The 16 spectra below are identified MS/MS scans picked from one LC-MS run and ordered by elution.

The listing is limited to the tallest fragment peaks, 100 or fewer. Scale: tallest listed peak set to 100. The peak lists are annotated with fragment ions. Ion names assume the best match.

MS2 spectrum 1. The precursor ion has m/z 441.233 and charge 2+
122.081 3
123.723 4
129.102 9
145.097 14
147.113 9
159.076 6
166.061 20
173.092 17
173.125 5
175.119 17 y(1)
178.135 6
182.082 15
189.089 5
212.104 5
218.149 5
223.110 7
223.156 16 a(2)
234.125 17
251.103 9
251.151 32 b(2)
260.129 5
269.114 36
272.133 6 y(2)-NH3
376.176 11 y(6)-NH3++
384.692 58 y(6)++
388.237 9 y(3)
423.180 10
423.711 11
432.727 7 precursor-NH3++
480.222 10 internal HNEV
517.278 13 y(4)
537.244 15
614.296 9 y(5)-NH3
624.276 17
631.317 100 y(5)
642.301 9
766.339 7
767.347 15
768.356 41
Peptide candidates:
#1 LHNEVNR (prob. 0.95)

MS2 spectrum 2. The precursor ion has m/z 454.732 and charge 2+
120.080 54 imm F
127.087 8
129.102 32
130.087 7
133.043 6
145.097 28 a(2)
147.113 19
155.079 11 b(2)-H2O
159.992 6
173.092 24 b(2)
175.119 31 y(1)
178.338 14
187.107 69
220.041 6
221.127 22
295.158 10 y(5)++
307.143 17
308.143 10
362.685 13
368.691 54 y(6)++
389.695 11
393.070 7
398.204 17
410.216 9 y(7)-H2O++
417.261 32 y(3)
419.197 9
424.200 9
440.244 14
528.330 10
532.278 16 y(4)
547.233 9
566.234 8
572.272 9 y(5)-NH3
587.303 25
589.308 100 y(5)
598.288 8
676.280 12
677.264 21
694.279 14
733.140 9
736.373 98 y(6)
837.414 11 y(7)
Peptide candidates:
#1 ATFGDNKR (prob. 0.99)

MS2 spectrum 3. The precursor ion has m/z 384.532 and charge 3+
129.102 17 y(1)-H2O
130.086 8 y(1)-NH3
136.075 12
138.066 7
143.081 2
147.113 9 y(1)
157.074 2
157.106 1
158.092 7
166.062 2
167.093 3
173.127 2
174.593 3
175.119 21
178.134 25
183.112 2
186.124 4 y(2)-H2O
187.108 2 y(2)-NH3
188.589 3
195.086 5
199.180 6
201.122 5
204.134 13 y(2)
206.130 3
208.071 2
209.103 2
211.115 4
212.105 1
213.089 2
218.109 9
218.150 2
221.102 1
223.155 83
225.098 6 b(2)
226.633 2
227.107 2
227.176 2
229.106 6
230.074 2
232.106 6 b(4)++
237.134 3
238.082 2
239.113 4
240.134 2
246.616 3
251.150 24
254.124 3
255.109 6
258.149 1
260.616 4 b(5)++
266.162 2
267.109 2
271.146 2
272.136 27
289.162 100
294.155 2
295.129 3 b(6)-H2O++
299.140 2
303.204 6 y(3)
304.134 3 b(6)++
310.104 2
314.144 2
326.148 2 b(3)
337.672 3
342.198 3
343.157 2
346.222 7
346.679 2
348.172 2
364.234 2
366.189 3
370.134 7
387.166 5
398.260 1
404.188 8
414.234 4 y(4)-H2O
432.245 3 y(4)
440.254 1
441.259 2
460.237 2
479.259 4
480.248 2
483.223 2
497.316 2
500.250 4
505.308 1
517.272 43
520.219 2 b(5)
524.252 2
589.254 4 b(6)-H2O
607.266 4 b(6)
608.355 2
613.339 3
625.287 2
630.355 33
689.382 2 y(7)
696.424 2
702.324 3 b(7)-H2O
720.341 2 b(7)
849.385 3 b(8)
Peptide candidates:
#1 SHTHGSLEVGK (prob. 0.90)

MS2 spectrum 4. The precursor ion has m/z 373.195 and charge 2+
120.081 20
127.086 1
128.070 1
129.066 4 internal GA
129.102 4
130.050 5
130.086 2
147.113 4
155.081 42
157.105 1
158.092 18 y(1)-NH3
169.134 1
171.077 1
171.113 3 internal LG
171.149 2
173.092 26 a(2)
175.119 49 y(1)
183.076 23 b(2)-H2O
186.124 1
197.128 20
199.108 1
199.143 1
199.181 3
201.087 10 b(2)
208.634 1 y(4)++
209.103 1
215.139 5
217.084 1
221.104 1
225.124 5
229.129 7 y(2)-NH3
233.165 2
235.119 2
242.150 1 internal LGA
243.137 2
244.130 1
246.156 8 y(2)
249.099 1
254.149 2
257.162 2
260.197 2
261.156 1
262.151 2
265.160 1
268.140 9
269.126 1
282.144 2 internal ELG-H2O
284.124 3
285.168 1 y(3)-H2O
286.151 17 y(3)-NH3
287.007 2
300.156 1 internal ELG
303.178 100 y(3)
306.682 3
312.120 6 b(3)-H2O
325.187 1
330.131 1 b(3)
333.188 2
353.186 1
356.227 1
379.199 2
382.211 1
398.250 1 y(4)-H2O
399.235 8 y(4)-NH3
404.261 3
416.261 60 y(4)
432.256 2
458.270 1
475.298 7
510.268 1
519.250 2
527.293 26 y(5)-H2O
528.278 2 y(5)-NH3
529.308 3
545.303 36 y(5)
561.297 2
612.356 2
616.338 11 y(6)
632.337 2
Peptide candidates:
#1 EAELGAR (prob. 0.99)

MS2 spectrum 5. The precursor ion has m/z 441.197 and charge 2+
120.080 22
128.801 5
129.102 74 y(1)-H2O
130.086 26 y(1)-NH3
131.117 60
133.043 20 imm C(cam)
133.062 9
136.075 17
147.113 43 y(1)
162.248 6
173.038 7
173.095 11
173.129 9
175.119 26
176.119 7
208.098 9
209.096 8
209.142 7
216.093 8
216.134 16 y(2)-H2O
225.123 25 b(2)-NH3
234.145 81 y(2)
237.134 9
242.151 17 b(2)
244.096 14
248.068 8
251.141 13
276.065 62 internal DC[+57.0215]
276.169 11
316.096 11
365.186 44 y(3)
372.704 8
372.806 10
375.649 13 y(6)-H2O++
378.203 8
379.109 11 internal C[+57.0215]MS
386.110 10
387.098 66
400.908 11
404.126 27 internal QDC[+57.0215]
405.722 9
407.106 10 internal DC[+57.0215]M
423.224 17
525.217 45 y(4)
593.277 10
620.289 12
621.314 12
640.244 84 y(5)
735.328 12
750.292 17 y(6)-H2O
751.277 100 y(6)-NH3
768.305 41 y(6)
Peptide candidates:
#1 LQDC[+57.0215]MSK (prob. 0.99)

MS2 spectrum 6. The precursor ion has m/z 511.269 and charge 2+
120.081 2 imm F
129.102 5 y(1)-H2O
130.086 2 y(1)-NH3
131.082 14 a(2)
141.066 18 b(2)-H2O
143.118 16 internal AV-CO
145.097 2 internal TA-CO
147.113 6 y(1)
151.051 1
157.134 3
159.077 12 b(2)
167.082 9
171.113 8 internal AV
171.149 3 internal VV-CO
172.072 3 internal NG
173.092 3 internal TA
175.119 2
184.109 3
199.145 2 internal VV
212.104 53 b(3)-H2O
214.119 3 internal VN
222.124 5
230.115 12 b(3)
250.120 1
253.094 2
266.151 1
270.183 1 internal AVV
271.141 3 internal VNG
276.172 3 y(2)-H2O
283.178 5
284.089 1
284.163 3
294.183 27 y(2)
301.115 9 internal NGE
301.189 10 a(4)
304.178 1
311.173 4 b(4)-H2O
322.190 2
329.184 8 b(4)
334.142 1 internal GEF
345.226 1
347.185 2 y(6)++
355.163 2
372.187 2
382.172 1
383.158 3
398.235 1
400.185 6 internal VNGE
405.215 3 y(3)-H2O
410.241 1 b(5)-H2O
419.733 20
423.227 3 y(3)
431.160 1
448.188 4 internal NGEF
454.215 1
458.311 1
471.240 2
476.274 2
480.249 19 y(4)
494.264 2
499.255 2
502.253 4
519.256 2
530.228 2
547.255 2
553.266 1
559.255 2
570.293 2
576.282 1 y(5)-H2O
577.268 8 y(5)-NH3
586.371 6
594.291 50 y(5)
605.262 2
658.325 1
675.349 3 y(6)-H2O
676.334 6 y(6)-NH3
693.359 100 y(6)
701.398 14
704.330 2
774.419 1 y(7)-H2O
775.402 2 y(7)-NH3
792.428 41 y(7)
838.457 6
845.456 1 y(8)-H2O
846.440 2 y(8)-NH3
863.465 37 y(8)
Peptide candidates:
#1 GTAVVNGEFK (prob. 0.99)
Probable second peptide in the scan: ALHDQLGLR, charge 2, m/z 511.79; its peaks: y(1) 175.119, b(3) 322.190, y(3) 345.226, y(4) 458.311, y(5) 586.371, y(6) 701.398, y(7) 838.457

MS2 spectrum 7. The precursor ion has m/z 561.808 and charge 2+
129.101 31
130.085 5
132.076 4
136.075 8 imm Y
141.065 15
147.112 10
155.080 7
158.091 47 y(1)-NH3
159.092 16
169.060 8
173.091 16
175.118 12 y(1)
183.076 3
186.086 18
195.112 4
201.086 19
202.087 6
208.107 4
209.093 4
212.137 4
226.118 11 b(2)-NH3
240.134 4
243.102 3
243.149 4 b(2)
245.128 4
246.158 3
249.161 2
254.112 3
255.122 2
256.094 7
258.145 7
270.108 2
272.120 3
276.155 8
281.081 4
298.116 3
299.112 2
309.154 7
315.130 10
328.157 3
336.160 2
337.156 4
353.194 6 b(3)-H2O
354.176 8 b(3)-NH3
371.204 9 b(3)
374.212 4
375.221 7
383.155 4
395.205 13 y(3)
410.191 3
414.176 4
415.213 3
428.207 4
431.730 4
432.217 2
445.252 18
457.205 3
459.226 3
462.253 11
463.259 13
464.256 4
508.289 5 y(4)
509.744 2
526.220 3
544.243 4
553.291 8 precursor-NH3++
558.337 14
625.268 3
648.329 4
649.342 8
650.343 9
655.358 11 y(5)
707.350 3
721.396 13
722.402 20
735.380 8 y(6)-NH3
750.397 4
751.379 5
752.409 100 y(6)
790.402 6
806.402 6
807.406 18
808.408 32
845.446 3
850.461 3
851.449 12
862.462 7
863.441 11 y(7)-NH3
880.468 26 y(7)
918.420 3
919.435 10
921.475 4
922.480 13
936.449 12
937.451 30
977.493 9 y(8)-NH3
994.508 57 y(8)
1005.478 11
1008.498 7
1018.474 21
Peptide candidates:
#1 KNQPFLGYR (prob. 0.99)
Probable second peptide in the scan: NAEGTWSVEK, charge 2, m/z 560.77; its peaks: y(1) 147.112, b(2) 186.086, y(2) 276.155, b(3) 315.130, y(3) 375.221, y(4) 462.253, y(7) 806.402

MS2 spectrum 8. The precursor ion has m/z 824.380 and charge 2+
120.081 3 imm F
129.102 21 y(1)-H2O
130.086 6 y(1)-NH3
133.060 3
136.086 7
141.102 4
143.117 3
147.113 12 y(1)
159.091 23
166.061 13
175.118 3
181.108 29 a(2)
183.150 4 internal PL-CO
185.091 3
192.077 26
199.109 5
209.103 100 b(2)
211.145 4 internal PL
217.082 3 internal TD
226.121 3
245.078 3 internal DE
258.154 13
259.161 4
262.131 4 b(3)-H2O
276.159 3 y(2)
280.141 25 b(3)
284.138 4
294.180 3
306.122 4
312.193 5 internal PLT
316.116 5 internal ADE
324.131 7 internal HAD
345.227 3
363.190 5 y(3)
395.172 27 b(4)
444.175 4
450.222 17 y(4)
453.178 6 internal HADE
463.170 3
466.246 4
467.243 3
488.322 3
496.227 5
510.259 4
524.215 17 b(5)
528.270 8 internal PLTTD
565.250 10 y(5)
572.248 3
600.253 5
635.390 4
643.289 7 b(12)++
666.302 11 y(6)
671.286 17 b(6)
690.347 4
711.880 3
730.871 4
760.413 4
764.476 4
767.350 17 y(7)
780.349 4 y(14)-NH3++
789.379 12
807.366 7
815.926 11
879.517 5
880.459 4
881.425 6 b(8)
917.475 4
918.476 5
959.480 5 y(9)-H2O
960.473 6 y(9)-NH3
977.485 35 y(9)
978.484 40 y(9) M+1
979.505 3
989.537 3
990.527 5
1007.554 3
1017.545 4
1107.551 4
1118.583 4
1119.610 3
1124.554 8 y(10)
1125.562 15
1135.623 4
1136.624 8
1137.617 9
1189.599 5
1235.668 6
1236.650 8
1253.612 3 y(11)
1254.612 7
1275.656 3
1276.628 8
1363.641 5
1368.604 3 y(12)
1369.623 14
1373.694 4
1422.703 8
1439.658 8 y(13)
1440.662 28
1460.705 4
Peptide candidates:
#1 AHADEFPLTTDSSEK (prob. 0.99)

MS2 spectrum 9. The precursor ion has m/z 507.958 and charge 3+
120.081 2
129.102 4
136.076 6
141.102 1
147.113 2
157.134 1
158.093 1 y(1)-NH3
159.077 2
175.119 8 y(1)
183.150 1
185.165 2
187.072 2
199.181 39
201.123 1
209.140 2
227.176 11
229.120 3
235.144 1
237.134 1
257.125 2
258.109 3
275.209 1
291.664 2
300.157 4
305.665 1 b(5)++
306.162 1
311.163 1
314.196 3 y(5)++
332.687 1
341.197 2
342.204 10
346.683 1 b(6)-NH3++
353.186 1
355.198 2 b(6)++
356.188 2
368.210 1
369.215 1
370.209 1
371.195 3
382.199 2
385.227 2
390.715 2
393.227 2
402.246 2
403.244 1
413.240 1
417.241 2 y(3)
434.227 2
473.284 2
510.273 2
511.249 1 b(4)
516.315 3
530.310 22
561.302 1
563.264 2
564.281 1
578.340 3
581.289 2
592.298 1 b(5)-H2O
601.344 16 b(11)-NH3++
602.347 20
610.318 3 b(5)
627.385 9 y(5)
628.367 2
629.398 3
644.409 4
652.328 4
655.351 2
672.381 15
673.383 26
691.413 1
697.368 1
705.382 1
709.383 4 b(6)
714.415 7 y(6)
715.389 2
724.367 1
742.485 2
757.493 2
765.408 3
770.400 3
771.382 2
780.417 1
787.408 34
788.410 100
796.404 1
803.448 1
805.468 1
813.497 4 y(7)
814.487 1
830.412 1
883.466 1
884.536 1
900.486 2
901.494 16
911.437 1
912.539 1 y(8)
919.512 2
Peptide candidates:
#1 KHNMVVVSPILER (prob. 0.90)
Probable second peptide in the scan: LLDAAGANLR, charge 2, m/z 507.29; its peaks: b(2) 227.176, b(3) 342.204, y(3) 402.246, b(4) 413.240, y(4) 473.284, y(5) 530.310, y(7) 672.381, y(8) 787.408, y(9) 900.486

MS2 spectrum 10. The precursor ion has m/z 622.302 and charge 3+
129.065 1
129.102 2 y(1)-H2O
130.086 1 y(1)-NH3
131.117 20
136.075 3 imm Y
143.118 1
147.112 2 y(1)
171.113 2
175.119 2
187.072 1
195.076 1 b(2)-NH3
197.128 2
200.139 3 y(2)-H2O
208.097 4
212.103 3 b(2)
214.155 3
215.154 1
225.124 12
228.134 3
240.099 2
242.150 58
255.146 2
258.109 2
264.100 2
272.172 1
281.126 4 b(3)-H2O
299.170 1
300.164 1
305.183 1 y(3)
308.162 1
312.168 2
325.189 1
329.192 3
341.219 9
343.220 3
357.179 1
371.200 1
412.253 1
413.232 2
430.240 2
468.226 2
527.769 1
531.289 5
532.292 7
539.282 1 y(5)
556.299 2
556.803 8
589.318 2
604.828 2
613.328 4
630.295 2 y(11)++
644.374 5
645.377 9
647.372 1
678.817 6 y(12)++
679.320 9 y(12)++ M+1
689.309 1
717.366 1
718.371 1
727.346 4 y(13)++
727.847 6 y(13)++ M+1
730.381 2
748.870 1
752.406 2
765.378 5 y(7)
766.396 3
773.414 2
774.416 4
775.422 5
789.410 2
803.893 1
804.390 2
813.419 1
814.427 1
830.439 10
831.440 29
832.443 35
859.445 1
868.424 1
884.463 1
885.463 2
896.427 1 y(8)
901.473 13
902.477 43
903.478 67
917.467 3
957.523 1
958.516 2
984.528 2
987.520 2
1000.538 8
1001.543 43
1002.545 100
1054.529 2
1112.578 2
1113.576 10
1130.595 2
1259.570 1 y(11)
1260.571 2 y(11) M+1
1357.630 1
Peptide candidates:
#1 NPSLPPPEHMPEAYSAK (prob. 0.90)
Probable second peptide in the scan: LQVAGEITTGPR, charge 2, m/z 621.35; its peaks: y(1) 175.119, b(2) 242.150, y(2) 272.172, y(3) 329.192, b(3) 341.219, b(4) 412.253, y(4) 430.240, y(5) 531.289, y(6) 644.374, y(7) 773.414, y(8) 830.439, y(9) 901.473, y(10) 1000.538

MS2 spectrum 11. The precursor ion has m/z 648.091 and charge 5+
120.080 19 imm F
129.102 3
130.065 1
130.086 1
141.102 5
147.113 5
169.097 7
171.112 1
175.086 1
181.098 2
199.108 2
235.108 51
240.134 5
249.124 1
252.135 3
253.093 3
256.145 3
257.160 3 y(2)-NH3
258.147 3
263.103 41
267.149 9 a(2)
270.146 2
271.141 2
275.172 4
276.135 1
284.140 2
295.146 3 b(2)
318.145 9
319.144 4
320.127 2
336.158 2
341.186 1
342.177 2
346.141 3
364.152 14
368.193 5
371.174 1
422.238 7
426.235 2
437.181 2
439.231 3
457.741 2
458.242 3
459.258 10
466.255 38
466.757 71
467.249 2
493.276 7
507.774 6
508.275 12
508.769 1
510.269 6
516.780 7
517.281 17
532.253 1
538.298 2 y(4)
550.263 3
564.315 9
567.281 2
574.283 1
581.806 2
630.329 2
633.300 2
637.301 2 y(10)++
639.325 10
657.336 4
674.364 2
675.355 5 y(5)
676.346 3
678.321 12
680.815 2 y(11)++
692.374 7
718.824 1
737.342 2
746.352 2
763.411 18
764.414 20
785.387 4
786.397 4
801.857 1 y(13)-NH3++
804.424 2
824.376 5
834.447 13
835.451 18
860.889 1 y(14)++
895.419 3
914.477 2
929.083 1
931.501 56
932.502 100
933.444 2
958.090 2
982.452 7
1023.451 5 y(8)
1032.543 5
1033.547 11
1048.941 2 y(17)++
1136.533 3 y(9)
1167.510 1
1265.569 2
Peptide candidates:
#1 FFASSNLHHVSEC[+57.0215]TQMSHLGC[+57.0215]MHYTVR (prob. 0.90)

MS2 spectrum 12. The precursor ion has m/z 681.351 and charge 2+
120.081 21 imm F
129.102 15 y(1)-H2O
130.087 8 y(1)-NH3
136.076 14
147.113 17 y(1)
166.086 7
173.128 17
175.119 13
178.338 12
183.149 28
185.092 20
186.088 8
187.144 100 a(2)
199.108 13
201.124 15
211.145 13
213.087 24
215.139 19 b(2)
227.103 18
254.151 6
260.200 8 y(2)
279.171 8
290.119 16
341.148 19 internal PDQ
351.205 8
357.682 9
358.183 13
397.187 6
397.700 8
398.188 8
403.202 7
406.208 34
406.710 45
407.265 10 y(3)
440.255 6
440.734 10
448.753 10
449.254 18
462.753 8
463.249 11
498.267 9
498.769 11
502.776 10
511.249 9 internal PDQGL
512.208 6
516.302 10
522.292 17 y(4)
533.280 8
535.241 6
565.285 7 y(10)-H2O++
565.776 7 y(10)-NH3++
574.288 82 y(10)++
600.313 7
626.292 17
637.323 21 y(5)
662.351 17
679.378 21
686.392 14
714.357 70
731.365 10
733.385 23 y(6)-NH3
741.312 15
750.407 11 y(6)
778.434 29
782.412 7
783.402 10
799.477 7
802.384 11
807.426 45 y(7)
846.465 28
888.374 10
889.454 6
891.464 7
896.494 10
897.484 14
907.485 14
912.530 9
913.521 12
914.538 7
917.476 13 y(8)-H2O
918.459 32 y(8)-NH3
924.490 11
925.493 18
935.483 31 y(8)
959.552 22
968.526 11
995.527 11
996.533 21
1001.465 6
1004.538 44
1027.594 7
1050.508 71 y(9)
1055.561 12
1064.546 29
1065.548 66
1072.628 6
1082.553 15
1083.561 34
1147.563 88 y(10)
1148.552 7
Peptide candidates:
#1 TLPDQGLDDFLK (prob. 0.99)

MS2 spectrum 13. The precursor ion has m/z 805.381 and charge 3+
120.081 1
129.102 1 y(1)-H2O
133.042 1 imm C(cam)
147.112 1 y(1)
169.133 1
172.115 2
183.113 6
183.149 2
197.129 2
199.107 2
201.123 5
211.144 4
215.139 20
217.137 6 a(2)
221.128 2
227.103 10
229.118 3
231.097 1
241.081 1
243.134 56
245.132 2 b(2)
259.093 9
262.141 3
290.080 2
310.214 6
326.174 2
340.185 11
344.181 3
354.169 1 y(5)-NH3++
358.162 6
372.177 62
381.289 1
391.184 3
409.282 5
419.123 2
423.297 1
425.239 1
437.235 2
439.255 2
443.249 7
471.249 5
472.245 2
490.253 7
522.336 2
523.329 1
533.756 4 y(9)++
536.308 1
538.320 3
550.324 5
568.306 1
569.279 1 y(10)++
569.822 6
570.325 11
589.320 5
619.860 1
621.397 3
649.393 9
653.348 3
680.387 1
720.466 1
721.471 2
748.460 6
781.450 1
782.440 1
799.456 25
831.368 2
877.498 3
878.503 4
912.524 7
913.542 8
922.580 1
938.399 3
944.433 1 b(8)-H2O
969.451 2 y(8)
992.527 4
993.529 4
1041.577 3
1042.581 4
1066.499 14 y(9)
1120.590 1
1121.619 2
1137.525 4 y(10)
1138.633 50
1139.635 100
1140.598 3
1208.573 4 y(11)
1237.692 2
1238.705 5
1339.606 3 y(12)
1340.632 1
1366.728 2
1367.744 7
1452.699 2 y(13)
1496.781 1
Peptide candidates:
#1 MIC[+57.0215]EEVSLLMAAPGGMEEYRK (prob. 0.90)
Probable second peptide in the scan: IEEVPELPLVVEDK, charge 2, m/z 804.94; its peaks: b(2) 243.134, y(2) 262.141, b(3) 372.177, y(3) 391.184, b(4) 471.249, y(4) 490.253, y(5) 589.320, y(7) 799.456, y(9) 1041.577, y(10) 1138.633

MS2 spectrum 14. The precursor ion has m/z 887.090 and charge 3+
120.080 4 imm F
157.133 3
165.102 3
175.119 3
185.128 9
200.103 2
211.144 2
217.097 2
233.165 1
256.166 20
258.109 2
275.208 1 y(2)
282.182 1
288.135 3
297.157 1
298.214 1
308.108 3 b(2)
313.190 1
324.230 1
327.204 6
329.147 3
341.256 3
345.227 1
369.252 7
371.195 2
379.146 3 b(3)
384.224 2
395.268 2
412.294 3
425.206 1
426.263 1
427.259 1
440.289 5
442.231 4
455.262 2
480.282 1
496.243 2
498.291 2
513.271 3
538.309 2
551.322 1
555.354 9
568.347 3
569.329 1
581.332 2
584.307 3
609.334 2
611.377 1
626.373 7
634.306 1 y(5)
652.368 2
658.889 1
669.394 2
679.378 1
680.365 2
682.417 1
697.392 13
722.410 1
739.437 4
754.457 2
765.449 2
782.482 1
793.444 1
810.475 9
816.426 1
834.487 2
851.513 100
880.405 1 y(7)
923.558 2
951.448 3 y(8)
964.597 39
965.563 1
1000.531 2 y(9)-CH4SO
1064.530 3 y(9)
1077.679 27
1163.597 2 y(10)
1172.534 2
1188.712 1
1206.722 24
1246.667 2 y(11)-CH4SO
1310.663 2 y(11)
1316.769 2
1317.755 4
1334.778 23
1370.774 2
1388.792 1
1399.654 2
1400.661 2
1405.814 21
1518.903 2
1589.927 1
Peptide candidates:
#1 FC[+57.0215]ALNWENQSVFVLAM[+15.9949]VDEDKK (prob. 0.90)
Probable second peptide in the scan: ALALAQEILPQAPIAVR, charge 2, m/z 887.53; its peaks: y(1) 175.119, b(2) 185.128, b(3) 256.166, y(3) 345.227, b(4) 369.252, b(5) 440.289, b(6) 568.347, b(7) 697.392, y(7) 754.457, b(8) 810.475, y(8) 851.513, b(9) 923.558, y(9) 964.597, y(10) 1077.679, y(11) 1206.722, y(12) 1334.778, y(13) 1405.814, y(14) 1518.903

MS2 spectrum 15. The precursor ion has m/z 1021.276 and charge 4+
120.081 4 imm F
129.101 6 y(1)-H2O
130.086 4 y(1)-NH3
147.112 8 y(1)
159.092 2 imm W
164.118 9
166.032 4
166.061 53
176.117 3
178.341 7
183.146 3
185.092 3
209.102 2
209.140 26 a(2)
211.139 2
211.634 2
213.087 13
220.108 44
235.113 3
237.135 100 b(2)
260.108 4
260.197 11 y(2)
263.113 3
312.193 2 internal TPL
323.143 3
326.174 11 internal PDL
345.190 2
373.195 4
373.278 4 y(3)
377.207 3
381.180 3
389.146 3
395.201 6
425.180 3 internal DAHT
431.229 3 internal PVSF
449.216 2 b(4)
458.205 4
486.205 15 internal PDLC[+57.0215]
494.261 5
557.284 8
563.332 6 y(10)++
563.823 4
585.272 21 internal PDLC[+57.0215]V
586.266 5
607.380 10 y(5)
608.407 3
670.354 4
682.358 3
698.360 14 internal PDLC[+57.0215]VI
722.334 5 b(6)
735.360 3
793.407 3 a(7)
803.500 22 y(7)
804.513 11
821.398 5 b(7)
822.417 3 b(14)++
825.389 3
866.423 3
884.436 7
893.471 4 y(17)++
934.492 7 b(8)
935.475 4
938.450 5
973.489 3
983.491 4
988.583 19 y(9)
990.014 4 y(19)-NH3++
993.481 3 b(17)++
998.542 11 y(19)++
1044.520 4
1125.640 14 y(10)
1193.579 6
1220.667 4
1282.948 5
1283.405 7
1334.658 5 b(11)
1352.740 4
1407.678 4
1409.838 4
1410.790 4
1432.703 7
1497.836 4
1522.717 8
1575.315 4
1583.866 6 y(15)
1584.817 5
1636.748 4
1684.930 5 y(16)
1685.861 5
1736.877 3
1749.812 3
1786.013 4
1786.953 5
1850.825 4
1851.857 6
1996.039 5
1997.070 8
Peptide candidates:
#1 VHPDLC[+57.0215]VIWVDAHTDINTPLTTSSGNLHGQPVSFLLK (prob. 0.99)

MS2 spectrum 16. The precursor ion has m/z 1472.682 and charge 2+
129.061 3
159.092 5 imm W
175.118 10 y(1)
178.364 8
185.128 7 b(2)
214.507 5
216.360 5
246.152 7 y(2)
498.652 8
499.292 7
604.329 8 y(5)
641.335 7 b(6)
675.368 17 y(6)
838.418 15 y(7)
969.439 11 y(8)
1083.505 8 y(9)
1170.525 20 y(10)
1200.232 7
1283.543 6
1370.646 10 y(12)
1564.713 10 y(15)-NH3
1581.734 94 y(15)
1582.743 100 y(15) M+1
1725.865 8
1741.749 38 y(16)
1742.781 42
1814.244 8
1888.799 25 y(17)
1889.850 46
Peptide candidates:
#1 ALVGWNSGDGVFC[+57.0215]PGGSISNMYAMNLAR (prob. 0.90)

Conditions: The biological source of the sample is Mus musculus. Recorded for this sample: material: liver; extract: carbamyl-lysine peptide immunoenrichment. Proteins were digested with trypsin. Acquisition: HCD on Orbitrap Fusion Lumos.